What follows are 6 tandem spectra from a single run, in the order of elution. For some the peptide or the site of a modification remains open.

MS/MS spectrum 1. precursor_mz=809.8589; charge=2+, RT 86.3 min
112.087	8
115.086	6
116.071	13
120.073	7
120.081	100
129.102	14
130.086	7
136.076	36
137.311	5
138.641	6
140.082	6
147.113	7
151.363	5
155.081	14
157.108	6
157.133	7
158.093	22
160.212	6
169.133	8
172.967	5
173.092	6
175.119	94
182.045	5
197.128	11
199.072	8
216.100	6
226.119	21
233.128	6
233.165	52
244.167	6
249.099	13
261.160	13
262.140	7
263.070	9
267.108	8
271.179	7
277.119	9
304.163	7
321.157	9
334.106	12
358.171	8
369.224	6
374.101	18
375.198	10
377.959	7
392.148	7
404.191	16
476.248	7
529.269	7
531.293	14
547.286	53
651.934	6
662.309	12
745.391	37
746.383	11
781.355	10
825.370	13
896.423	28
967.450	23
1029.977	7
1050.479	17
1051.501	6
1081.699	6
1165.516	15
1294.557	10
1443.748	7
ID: LFEDM(+15.99)AAYDATAER (confidence 0.99)
Explained intensity: 64%
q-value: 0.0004
Peak assignments: 175.119 (y1+); 304.163 (y2+); 375.198 (y3+); 476.248 (y4+); 547.286 (y5+); 662.309 (y6+); 825.370 (y7+); 896.423 (y8+); 967.450 (y9+); 261.160 (b2+); 157.108 (y1-H2O+); 158.093 (y1-NH3+); 358.171 (y3-NH3+); 529.269 (y5-H2O+); 404.191 (y7-H2O++); 1050.479 (y10-CH4SO+); 1165.516 (y11-CH4SO+); 1294.557 (y12-CH4SO+); 233.165 (a2+); 155.081 (AT-H2O internal); 173.092 (AT internal); 263.070 (DM(+15.99) internal); 277.119 (FE internal); 334.106 (DM(+15.99)A internal); 392.148 (FED internal); 112.087 (imm(R-NH3)); 120.081 (imm(F)); 136.076 (imm(Y))

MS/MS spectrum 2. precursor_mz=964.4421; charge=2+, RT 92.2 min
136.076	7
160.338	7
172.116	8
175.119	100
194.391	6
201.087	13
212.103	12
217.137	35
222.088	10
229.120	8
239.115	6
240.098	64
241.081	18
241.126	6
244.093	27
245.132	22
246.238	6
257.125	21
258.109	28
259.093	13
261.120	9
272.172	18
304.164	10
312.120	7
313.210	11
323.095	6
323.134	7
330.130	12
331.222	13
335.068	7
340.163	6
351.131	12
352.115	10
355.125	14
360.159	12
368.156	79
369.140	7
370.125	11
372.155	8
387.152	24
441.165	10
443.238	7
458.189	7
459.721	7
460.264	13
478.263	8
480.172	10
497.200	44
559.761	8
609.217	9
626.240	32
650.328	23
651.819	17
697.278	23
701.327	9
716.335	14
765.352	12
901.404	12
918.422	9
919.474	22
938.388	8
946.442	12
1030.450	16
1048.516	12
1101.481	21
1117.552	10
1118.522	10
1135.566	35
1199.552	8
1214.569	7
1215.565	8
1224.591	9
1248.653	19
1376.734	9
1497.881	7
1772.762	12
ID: (-17.03)-QQQEEALAEAEEEERR (confidence 0.99)
Explained intensity: 60%
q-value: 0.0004
Peak assignments: 175.119 (y1+); 331.222 (y2+); 460.264 (y3+); 918.422 (y7+); 559.761 (y9++); 651.819 (y11++); 716.335 (y12++); 240.098 (b2+); 368.156 (b3+); 497.200 (b4+); 626.240 (b5+); 697.278 (b6+); 313.210 (y2-H2O+); 443.238 (y3-NH3+); 701.327 (y5-NH3+); 901.404 (y7-NH3+); 1030.450 (y8-NH3+); 1101.481 (y9-NH3+); 1214.569 (y10-NH3+); 222.088 (b2-H2O+); 351.131 (b3-NH3+); 480.172 (b4-NH3+); 609.217 (b5-NH3+); 212.103 (a2+); 340.163 (a3+); 201.087 (EA internal); 241.081 (EE-H2O internal); 257.125 (QQ internal); 258.109 (QE internal); 259.093 (EE internal); 312.120 (EEA-H2O internal); 330.130 (EEA internal); 369.140 (QEE-H2O internal); 387.152 (QEE internal); 458.189 (QEEA internal); 1215.565 (y10-NH3+ isotope)

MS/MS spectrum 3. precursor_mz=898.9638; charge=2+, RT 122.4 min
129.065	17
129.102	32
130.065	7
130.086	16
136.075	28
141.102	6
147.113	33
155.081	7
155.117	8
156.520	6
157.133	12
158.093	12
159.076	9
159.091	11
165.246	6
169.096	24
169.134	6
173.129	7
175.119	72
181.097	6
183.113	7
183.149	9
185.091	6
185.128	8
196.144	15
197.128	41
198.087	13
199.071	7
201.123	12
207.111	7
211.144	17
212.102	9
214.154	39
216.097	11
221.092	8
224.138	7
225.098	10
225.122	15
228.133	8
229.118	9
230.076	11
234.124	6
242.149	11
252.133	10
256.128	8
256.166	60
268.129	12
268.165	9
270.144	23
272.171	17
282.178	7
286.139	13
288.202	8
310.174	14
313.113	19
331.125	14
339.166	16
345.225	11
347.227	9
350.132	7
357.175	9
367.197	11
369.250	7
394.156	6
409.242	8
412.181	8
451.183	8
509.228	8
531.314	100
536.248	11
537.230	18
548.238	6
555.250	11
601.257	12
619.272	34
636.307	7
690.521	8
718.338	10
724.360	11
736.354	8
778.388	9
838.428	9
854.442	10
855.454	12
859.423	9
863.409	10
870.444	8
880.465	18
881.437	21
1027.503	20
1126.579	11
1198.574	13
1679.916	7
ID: QIDNTVVPATSFDVYK (confidence 0.99)
Explained intensity: 22%
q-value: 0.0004
Peak assignments: 147.113 (y1+); 310.174 (y2+); 409.242 (y3+); 859.423 (y7+); 1027.503 (y9+); 778.388 (y14++); 242.149 (b2+); 357.175 (b3+); 1126.579 (b11+); 129.102 (y1-H2O+); 130.086 (y1-NH3+); 224.138 (b2-H2O+); 225.122 (b2-NH3+); 339.166 (b3-H2O+); 555.250 (b5-NH3+); 214.154 (a2+); 136.075 (imm(Y))

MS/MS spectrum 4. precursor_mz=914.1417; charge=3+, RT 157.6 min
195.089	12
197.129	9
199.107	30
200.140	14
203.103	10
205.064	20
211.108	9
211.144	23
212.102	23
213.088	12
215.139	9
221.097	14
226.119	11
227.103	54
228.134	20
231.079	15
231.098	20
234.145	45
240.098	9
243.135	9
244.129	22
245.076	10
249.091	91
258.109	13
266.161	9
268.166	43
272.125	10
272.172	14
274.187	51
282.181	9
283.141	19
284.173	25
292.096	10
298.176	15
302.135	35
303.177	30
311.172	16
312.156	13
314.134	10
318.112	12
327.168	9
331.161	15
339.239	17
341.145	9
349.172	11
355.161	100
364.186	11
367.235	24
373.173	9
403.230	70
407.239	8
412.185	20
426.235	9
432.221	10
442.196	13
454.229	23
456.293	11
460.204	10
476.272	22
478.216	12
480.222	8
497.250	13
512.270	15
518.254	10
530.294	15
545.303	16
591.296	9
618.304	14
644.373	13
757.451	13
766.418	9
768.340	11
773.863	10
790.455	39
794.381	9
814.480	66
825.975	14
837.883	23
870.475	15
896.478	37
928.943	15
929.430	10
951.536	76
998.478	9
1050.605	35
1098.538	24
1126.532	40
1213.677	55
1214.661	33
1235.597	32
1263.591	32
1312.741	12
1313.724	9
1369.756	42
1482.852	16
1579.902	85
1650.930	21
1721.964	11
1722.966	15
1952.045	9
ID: M(+15.99)TSPEQVTEAAPLGVYVHGLVLEGAR (confidence 0.99)
Explained intensity: 49%
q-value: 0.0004
Peak assignments: 303.177 (y3+); 432.221 (y4+); 545.303 (y5+); 644.373 (y6+); 757.451 (y7+); 814.480 (y8+); 951.536 (y9+); 476.272 (y9++); 1050.605 (y10+); 1213.677 (y11+); 1312.741 (y12+); 1369.756 (y13+); 1482.852 (y14+); 1579.902 (y15+); 790.455 (y15++); 1650.930 (y16+); 825.975 (y16++); 1721.964 (y17+); 1952.045 (y19+); 249.091 (b2+); 1098.538 (b21++); 231.079 (b2-H2O+); 272.125 (b3-CH4SO+); 318.112 (b3-H2O+); 221.097 (a2+); 240.098 (EGA-H2O internal); 258.109 (EGA internal); 268.166 (PLG internal); 282.181 (APL internal); 302.135 (TEA internal); 314.134 (SPE internal); 355.161 (PEQ internal); 367.235 (PLGV internal); 373.173 (TEAA internal); 407.239 (VHGL internal); 442.196 (SPEQ internal); 454.229 (PEQV internal); 530.294 (PLGVY internal); 1722.966 (y17+ isotope)

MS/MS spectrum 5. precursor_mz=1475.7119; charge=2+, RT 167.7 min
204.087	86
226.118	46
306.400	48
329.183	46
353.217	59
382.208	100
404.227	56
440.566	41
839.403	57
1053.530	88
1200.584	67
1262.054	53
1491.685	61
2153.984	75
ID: LSVAAAAVDGFSSSC(+57.02)NNVFTLFNSSGTAR (confidence 0.60)
Peak assignments: 404.227 (y4+); 839.403 (y8+); 1053.530 (y10+); 1200.584 (y11+); 353.217 (b4-H2O+); 329.183 (SVAA internal)

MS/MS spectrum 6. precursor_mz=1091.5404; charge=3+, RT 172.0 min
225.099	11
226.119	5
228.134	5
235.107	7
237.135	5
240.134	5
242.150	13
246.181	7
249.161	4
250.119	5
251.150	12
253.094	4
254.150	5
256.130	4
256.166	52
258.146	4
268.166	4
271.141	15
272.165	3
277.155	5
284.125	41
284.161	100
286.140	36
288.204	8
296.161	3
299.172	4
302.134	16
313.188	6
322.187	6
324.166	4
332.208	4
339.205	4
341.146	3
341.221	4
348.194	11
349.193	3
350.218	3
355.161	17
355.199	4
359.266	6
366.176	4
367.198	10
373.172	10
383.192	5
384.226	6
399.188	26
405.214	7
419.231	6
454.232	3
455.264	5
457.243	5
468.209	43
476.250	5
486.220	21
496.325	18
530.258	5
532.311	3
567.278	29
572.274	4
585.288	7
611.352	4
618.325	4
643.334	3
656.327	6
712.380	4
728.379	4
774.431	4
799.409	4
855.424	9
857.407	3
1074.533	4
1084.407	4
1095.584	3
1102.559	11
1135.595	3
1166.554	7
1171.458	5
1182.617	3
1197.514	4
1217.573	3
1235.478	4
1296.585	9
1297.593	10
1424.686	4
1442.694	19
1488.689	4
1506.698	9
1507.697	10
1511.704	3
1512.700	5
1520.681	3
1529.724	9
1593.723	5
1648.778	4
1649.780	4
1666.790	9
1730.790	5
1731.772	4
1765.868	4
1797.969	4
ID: (+42.01)-AAVDSVAQALAYLQVHSPQDGTSM(+15.99)YDHLVK (confidence 0.90)
Explained intensity: 67%
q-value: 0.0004
Peak assignments: 246.181 (y2+); 359.266 (y3+); 496.325 (y4+); 611.352 (y5+); 1166.554 (y10+); 1506.698 (y13+); 1593.723 (y14+); 1730.790 (y15+); 284.161 (b3+); 399.188 (b4+); 486.220 (b5+); 585.288 (b6+); 656.327 (b7+); 855.424 (b9+); 1102.559 (y10-CH4SO+); 1442.694 (y13-CH4SO+); 1488.689 (y13-H2O+); 1529.724 (y14-CH4SO+); 1666.790 (y15-CH4SO+); 468.209 (b5-H2O+); 567.278 (b6-H2O+); 256.166 (a3+); 240.134 (SVA-H2O internal); 258.146 (SVA internal); 271.141 (AQA internal); 284.125 (VDS-H2O internal); 286.140 (AVD internal); 299.172 (VAQ internal); 302.134 (VDS internal); 313.188 (QAL internal); 324.166 (VHS internal); 341.146 (PQD internal); 341.221 (LQV internal); 348.194 (LAY internal); 350.218 (HLV internal); 366.176 (DHL internal); 373.172 (AVDS internal); 384.226 (AQAL internal); 405.214 (YLQ internal); 419.231 (ALAY internal); 476.250 (AYLQ internal); 1507.697 (y13+ isotope)

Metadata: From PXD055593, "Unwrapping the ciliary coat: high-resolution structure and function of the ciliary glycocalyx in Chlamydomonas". Species of origin: Chlamydomonas reinhardtii. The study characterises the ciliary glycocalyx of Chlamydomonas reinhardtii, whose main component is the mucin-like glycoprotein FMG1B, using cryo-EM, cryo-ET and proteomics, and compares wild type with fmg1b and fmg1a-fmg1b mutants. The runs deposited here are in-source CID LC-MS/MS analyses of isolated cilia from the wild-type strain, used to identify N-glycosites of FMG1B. Proteolysis: trypsin. Instrument used: Q Exactive HF. Fragmentation used: HCD.